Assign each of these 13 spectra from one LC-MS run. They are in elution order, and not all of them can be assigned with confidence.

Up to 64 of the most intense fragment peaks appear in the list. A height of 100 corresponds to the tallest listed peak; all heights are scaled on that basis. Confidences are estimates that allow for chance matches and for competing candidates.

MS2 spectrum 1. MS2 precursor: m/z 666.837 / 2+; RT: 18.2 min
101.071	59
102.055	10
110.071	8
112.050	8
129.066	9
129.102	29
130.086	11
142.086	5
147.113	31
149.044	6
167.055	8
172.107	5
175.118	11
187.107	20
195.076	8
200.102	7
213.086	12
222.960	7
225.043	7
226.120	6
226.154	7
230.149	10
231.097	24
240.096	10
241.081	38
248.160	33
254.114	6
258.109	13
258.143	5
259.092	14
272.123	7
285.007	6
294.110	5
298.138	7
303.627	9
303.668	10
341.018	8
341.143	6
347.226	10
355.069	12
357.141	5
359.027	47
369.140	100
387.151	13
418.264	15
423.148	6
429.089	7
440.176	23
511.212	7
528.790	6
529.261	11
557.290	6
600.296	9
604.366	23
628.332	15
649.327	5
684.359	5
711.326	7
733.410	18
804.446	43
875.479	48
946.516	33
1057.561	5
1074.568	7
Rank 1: EEQAAAEK[+58.0055]AVTK (75%)
Peaks accounted for:
* 101.07 = immonium Q
* 102.06 = a1
* 129.10 = y1-H2O
* 130.09 = y1-NH3
* 147.11 = y1
* 172.11 = QA-CO internal
* 200.10 = QA internal
* 230.15 = y2-H2O
* 231.10 = a2
* 240.10 = EQ-H2O internal
* 241.08 = b2-H2O
* 248.16 = y2
* 254.11 = AAE-H2O internal
* 258.11 = EQ internal
* 258.14 = K[+58.0055]A internal
* 259.09 = b2
* 272.12 = AAE internal
* 347.23 = y3
* 369.14 = b3-H2O
* 387.15 = b3
* 418.26 = y4
* 440.18 = b4-H2O
* 511.21 = b5-H2O
* 528.79 = y10-H2O^2
* 604.37 = y5
* 733.41 = y6
* 804.45 = y7
* 875.48 = y8
* 946.52 = y9
* 1057.56 = y10-NH3
* 1074.57 = y10

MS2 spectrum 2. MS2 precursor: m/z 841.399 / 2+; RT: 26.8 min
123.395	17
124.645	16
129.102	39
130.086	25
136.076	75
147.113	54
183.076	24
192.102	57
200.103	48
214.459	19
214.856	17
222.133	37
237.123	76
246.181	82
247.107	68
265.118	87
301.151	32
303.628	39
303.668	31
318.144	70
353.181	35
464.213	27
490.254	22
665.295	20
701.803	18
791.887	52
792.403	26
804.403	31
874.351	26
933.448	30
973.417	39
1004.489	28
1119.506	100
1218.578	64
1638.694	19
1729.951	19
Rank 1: YTAQVDAEEK[+57.0215]EDVK (70%)
Peaks accounted for:
* 129.10 = y1-H2O
* 130.09 = y1-NH3
* 136.08 = immonium Y
* 147.11 = y1
* 200.10 = AQ internal
* 237.12 = a2
* 246.18 = y2
* 247.11 = b2-H2O
* 265.12 = b2
* 301.15 = TAQ internal
* 318.14 = b3-H2O
* 464.21 = b4
* 490.25 = y4
* 804.40 = y6
* 933.45 = y7
* 1004.49 = y8
* 1119.51 = y9
* 1218.58 = y10

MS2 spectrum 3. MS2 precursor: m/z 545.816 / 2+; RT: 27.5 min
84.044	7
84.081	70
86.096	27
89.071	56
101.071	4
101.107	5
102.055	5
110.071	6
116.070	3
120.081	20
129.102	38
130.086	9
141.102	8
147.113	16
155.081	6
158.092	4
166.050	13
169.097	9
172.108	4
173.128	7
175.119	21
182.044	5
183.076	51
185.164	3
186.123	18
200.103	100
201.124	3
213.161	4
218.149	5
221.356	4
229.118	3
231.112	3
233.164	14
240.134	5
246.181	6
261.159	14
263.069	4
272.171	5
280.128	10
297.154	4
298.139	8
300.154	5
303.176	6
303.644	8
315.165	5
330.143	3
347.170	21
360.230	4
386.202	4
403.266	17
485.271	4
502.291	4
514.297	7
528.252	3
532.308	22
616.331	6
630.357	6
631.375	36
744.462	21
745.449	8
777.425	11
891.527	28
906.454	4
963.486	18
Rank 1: AQFLVEK[+57.0215]AK (75%)
Peaks accounted for:
* 84.04 = immonium E-H2O
* 84.08 = immonium K-NH3
* 86.10 = immonium L/I
* 101.07 = immonium Q
* 101.11 = immonium K
* 102.06 = immonium E
* 120.08 = immonium F
* 129.10 = y1-H2O
* 130.09 = y1-NH3
* 147.11 = y1
* 172.11 = a2
* 183.08 = b2-NH3
* 185.16 = LV-CO internal
* 200.10 = b2
* 201.12 = y2-NH3
* 213.16 = LV internal
* 218.15 = y2
* 229.12 = VE internal
* 233.16 = FL-CO internal
* 261.16 = FL internal
* 297.15 = EK[+57.0215]-H2O internal
* 315.17 = EK[+57.0215] internal
* 330.14 = b3-NH3
* 347.17 = b3
* 360.23 = FLV internal
* 386.20 = EK[+57.0215]A internal
* 403.27 = y3
* 485.27 = VEK[+57.0215]A internal
* 514.30 = y4-H2O
* 532.31 = y4
* 631.38 = y5
* 744.46 = y6
* 891.53 = y7

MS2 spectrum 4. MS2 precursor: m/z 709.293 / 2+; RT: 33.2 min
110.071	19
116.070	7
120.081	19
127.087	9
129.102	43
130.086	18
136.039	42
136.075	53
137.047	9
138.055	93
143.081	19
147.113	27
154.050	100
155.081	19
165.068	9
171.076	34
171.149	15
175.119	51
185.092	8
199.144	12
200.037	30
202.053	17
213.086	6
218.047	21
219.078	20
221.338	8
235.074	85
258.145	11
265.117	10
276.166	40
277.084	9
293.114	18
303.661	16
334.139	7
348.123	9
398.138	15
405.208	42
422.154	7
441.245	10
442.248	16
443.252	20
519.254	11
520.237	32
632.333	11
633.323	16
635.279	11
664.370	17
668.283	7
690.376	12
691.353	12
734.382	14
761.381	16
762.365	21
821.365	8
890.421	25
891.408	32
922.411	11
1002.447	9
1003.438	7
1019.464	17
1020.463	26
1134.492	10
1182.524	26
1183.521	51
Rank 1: SM[+15.9949]YEEEIN[+0.9840]ETR (98%)
Peaks accounted for:
* 136.08 = immonium Y
* 171.08 = b2-CH4SO
* 175.12 = y1
* 235.07 = b2
* 276.17 = y2
* 334.14 = b3-CH4SO
* 398.14 = b3
* 405.21 = y3
* 422.15 = YEE internal
* 520.24 = y4
* 633.32 = y5
* 762.37 = y6
* 891.41 = y7
* 1002.45 = y8-H2O
* 1003.44 = y8-NH3
* 1020.46 = y8
* 1183.52 = y9

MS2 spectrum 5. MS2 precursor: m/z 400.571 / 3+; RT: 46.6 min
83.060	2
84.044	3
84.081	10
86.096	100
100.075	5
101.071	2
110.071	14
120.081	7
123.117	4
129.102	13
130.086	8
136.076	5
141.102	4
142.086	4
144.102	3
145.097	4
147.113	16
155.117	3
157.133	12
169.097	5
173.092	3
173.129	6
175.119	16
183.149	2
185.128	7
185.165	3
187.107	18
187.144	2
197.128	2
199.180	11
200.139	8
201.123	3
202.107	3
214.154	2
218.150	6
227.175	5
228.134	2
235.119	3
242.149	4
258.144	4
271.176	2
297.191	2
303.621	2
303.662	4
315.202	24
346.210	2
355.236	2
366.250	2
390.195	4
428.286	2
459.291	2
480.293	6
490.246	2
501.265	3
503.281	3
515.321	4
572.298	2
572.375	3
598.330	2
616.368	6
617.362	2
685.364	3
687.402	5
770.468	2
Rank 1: ATAK[+58.0055]AALSLPAK (75%)
Peaks accounted for:
* 84.08 = immonium K-NH3
* 86.10 = immonium L/I
* 129.10 = y1-H2O
* 130.09 = y1-NH3
* 141.10 = PA-CO internal
* 145.10 = a2
* 147.11 = y1
* 157.13 = AL-CO internal
* 169.10 = PA internal
* 173.09 = b2
* 185.13 = AL internal
* 200.14 = y2-H2O
* 201.12 = y2-NH3
* 218.15 = y2
* 258.14 = AK[+58.0055] internal
* 297.19 = y3-H2O
* 315.20 = y3
* 428.29 = y4
* 501.27 = b5
* 515.32 = y5
* 572.30 = b6
* 770.47 = y8

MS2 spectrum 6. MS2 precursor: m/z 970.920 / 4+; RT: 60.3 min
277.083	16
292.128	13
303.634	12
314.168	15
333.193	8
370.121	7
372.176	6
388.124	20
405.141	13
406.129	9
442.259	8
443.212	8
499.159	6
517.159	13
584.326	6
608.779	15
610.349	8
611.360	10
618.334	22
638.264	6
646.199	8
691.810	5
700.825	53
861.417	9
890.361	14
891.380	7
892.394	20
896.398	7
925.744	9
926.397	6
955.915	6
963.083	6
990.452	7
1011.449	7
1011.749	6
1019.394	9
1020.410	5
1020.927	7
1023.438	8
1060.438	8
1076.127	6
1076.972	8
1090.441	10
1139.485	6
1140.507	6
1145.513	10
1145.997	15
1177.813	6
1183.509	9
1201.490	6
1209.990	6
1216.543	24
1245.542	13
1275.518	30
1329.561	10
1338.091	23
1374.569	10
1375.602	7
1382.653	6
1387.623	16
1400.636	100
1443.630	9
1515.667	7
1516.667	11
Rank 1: ALEEEEM[+15.9949]EQVGQAEHLEEEHDPSPEEQDREWK with an M+2 precursor (98%)
Peaks accounted for:
* 277.08 = EM[+15.9949] internal
* 314.17 = b3
* 333.19 = y2
* 372.18 = LEE internal
* 405.14 = M[+15.9949]EQ internal
* 406.13 = EEM[+15.9949] internal
* 443.21 = b4
* 608.78 = y9^2
* 618.33 = y4
* 691.81 = y11-H2O^2
* 700.83 = y11^2
* 861.42 = y6
* 891.38 = y14^2
* 892.39 = y22^3
* 955.92 = y15^2
* 990.45 = y7
* 1076.97 = y17^2
* 1140.51 = b10-CH4SO
* 1145.51 = y18^2
* 1201.49 = y19-NH3^2
* 1216.54 = y9
* 1245.54 = y20^2
* 1329.56 = y22-NH3^2
* 1338.09 = y22^2
* 1382.65 = y11-H2O
* 1387.62 = y23^2
* 1400.64 = y11
* 1515.67 = y12
* 1516.67 = y12+i

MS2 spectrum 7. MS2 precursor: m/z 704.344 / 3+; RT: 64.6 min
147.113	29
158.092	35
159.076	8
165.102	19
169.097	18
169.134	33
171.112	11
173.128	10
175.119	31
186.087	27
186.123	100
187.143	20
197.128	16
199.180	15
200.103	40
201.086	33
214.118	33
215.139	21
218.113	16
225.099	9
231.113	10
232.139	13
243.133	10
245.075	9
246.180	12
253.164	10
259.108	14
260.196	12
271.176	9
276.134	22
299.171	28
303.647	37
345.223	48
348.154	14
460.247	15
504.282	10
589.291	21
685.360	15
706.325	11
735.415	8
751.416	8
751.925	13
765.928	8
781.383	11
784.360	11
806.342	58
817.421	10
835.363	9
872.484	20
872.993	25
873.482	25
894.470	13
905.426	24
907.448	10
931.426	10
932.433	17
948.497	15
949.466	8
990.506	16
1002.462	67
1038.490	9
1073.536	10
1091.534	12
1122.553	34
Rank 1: NALVSHLDGTTPVC[+57.0215]E[+57.0215]DIGR (70%)
Peaks accounted for:
* 158.09 = a2
* 175.12 = y1
* 186.09 = b2
* 232.14 = y2
* 271.18 = a3
* 299.17 = b3
* 345.22 = y3
* 460.25 = y4
* 735.42 = b7
* 806.34 = y6
* 905.43 = y7
* 907.45 = b9
* 931.43 = b17-H2O^2
* 990.51 = b10-H2O
* 1002.46 = y8
* 1091.53 = b11-H2O

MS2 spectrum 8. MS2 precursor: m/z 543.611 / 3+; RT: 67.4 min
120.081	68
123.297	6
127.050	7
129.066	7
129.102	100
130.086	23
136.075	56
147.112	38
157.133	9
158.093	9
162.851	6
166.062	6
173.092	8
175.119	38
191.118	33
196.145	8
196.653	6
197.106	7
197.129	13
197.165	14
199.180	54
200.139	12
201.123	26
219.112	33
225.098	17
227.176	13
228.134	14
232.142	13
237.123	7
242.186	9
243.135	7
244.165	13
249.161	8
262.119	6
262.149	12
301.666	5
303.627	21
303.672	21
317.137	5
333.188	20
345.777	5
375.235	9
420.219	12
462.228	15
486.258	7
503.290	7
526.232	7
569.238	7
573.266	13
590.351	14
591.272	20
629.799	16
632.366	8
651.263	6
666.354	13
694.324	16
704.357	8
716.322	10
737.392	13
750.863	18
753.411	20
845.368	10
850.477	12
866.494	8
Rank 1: KLEAAEDIAYQLSR and a sodium ion in place of a proton (+21.982 Da), position not fixed by the fragments (90%)
Peaks accounted for:
* 136.08 = immonium Y
* 158.09 = y1-NH3
* 175.12 = y1
* 242.19 = b2
* 262.15 = y2
* 375.24 = y3
* 486.26 = y4-NH3
* 503.29 = y4
* 629.80 = y11^2
* 666.35 = y5
* 694.32 = y12^2
* 737.39 = y6
* 750.86 = y13^2
* 850.48 = y7

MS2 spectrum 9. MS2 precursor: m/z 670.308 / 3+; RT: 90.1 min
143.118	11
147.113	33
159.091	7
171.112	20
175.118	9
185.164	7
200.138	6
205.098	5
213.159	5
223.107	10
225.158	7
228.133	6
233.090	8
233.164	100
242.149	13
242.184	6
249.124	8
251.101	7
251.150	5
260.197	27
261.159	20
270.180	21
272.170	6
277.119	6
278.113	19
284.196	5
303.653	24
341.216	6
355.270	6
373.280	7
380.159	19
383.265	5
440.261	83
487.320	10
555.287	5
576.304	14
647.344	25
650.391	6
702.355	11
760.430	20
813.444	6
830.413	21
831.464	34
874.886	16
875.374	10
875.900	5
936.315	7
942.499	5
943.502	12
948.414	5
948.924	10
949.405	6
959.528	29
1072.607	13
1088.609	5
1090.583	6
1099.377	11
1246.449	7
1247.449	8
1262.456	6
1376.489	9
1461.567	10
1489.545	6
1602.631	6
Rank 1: LFEC[+57.0215]DRDQ[+0.9840]MYYNLLK (80%); else LFEC[+57.0215]DR[+0.9840]DQMYYNLLK (10%)
The fragments leave the site open.
Peaks accounted for, assuming the first:
* 147.11 = y1
* 233.16 = a2
* 242.18 = y2-H2O
* 260.20 = y2
* 261.16 = b2
* 341.22 = NLL internal
* 355.27 = y3-H2O
* 373.28 = y3
* 487.32 = y4
* 650.39 = y5
* 813.44 = y6
* 874.89 = y13^2
* 875.37 = b13^2
* 948.41 = y14^2
* 948.92 = y14^2+i

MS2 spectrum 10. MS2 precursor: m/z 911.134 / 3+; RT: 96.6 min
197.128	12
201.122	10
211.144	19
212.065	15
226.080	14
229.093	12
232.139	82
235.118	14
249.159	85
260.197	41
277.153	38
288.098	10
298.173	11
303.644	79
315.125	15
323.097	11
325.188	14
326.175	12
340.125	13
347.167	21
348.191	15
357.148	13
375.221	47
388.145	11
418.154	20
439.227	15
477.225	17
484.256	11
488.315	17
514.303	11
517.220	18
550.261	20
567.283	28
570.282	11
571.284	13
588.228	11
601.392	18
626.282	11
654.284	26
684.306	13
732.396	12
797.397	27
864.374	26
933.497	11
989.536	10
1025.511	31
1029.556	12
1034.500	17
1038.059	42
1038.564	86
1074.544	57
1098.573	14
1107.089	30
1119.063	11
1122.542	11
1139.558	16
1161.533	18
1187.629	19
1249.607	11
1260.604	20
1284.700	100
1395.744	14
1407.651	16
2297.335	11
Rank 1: DSSQVHPLAVLLLTDGDVHIRDDGR with an M+3 precursor (90%)
Peaks accounted for:
* 232.14 = y2
* 347.17 = y3
* 418.15 = b4
* 484.26 = y8^2
* 517.22 = b5
* 570.28 = y10^2
* 654.28 = b6
* 989.54 = y18^2
* 1029.56 = y19-NH3^2
* 1038.06 = y19^2
* 1038.56 = y19^2+i
* 1122.54 = y10-NH3
* 1139.56 = y10

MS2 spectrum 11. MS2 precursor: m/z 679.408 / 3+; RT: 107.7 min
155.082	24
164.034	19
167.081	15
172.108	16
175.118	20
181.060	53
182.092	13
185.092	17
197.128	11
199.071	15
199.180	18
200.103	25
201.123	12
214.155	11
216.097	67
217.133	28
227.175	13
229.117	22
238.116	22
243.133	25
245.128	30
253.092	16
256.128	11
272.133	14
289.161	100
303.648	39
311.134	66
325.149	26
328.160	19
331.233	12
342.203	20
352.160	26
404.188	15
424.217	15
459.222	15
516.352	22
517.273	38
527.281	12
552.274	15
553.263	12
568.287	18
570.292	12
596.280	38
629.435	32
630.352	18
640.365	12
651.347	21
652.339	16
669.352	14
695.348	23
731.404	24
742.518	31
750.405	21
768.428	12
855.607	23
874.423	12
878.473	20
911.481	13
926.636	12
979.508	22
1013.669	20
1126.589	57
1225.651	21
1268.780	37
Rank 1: QAQIEVVPSASALIIK[+57.0215]ALK (90%)
Peaks accounted for:
* 172.11 = a2
* 182.09 = b2-H2O
* 200.10 = b2
* 238.12 = PSA-H2O internal
* 256.13 = PSA internal
* 311.13 = b3-NH3
* 328.16 = b3
* 331.23 = y3
* 342.20 = IEV internal
* 424.22 = b4-NH3
* 516.35 = y4
* 527.28 = PSASAL internal
* 552.27 = b5-H2O
* 553.26 = b5-NH3
* 570.29 = b5
* 629.44 = y5
* 651.35 = b6-H2O
* 652.34 = b6-NH3
* 669.35 = b6
* 742.52 = y6
* 750.41 = b7-H2O
* 768.43 = b7
* 855.61 = y7
* 926.64 = y8
* 1013.67 = y9
* 1268.78 = y12

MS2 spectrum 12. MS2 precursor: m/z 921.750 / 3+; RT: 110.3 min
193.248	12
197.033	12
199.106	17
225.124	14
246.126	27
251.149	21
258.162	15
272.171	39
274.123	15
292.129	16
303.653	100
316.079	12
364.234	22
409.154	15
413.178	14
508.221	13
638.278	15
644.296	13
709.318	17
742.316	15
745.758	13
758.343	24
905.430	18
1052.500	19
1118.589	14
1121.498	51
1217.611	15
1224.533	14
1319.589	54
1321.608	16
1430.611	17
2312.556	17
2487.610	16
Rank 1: C[+57.0215]LEAGINFM[+15.9949]VYQPTPWEAASDSMK with an M+2 precursor (90%)
Peaks accounted for:
* 246.13 = a2
* 274.12 = b2
* 409.15 = NFM[+15.9949] internal
* 413.18 = PWE internal
* 508.22 = NFM[+15.9949]V internal
* 638.28 = y6
* 644.30 = b6
* 709.32 = y7
* 758.34 = b7
* 905.43 = b8
* 1121.50 = y10
* 1319.59 = y12
* 1430.61 = y13-NH3

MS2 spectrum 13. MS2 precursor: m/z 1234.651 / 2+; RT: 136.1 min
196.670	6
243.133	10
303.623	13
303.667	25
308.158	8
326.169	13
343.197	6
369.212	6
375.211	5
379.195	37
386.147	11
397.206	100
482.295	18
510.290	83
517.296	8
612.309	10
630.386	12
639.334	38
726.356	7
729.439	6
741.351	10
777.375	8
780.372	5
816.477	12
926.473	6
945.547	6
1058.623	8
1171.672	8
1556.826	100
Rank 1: EIT[-18.0106]AIESSVPC[+57.0215]QLLESVLQELK (75%); else E[-18.0106]ITAIESSVPC[+57.0215]QLLESVLQELK (10%)
The fragments leave the site open.
Peaks accounted for, assuming the first:
* 243.13 = b2
* 308.16 = b3-H2O
* 326.17 = b3
* 369.21 = a4
* 379.20 = b4-H2O
* 386.15 = PC[+57.0215]Q internal
* 397.21 = b4
* 482.30 = a5
* 510.29 = b5
* 517.30 = y4
* 630.39 = y5
* 639.33 = b6
* 726.36 = b7
* 729.44 = y6
* 741.35 = PC[+57.0215]QLLE internal
* 816.48 = y7
* 1171.67 = y10
* 1556.83 = y13

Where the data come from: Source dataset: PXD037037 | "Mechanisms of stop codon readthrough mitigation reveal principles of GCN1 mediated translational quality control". The study covers Caenorhabditis elegans and Homo sapiens. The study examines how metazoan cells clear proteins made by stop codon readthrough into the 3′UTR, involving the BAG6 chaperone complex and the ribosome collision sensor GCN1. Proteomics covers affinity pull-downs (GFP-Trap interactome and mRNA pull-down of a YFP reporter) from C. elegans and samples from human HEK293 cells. Peptides were produced with trypsin as the protease. For these measurements the instrument was Q Exactive HF and fragmentation was done by HCD.